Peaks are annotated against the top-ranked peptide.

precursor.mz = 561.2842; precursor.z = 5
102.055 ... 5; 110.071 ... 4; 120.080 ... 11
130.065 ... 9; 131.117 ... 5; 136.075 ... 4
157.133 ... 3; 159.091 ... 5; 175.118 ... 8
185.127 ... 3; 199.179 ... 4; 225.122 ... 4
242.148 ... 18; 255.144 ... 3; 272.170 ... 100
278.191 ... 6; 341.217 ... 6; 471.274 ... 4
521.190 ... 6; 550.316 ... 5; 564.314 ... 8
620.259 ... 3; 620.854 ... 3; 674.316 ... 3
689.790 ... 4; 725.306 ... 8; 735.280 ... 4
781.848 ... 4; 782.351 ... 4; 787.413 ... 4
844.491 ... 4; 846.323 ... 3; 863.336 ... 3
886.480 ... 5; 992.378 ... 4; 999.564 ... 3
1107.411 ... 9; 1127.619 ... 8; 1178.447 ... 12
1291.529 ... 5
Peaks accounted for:
y1 +R	175.118
y2 +P	272.170
y11²⁺	689.790
y12²⁺ +A	725.306
y13²⁺ +L	781.848
b2 +IQ	242.148
b3 +V	341.217
b7	844.491
b8²⁺ +P	471.274
b9 +W	1127.619
b9²⁺	564.314
b10²⁺ +I	620.854
y2-NH3	255.144
b2-NH3	225.122
int. LA-CO	157.133
int. LA	185.127
int. HMHD	521.190
imm E	102.055
imm H	110.071
imm F	120.080
imm W	159.091
y13²⁺ M+1	782.351
Match: IQVIKDFPWILADEQDVHMHDPR (90%)
Formula: C127H192N34O36S
Mass error: -4.0 ppm
Cleavages seen: 10 of 22
Measured neutral mass: 2801.385 Da

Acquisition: organism=Homo sapiens. Conditions of this sample: extract: whole proteome; method: triplex SILAC (light/medium/heavy), basic reversed-phase fractionation, Q Exactive; silac mix: light lenalidomide 1 uM, medium lenalidomide 10 uM, heavy DMSO; fraction: 23. Cleavage enzyme: trypsin. For these spectra the fragmentation method was HCD.